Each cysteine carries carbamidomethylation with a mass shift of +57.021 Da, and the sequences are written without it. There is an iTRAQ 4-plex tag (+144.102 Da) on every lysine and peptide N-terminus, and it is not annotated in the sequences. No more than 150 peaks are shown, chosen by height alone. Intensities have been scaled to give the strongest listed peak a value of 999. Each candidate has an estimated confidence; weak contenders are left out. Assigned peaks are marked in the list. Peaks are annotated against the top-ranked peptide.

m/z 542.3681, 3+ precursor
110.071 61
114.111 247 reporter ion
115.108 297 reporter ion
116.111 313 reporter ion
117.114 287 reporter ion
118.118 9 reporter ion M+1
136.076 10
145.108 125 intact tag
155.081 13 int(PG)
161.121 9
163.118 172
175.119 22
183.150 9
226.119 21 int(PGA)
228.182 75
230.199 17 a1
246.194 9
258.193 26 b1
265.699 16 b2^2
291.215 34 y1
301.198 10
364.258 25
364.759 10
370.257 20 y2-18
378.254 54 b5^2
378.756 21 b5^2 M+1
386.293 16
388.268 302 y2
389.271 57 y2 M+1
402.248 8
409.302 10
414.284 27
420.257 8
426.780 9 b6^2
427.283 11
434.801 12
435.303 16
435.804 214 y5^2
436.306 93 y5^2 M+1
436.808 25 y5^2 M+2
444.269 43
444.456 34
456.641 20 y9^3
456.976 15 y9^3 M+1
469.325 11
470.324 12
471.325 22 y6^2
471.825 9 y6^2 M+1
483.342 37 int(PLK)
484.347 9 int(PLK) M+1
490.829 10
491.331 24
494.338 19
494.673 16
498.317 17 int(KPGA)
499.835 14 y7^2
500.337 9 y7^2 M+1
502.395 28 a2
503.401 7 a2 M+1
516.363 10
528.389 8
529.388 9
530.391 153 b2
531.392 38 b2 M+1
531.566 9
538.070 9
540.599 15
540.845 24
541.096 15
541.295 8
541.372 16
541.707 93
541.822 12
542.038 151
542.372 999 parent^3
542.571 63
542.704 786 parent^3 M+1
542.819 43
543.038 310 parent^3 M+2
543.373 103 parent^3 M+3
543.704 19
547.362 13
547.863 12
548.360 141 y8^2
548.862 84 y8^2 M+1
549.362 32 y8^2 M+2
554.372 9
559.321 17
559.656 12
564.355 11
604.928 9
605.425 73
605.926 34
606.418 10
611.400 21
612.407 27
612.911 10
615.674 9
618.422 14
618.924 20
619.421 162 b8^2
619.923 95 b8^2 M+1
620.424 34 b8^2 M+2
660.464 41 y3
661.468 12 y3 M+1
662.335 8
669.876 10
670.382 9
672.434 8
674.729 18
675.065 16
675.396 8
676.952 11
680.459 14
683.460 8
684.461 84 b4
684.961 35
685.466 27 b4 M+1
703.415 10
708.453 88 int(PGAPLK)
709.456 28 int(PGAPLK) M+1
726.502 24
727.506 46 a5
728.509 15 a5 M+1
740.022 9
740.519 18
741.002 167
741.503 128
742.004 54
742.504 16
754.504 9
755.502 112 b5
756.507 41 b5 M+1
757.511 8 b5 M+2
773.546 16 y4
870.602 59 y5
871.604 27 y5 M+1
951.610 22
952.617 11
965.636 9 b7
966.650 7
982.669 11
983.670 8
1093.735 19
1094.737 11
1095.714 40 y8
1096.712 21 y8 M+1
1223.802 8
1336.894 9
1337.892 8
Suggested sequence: LKPGAPLKPK
Match probability: 99%
Other candidates: none close
Chemical formula: C66[13C]12H137N17[15N]4O15
Calculated monoisotopic mass: 1624.0887 Da
Cleavages seen: 9 of 9
Order not fixed by the main ion series: none

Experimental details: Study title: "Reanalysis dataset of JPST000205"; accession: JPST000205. Sampled organism(s): Homo sapiens. iTRAQ 4-plex labelled peptides from HCT116 clones, SCX fractionation, reversed-phase LC-MS/MS on LTQ Orbitrap Velos with HCD (and CID) fragmentation. Conditions of this sample: strain: HCT116; material: cells; health: colorectal cancer; itraq mix: metastatic clone (116, 117) vs non-metastatic parent clone (114, 115). For digestion, trypsin was used. Which instrument? LTQ Orbitrap Velos.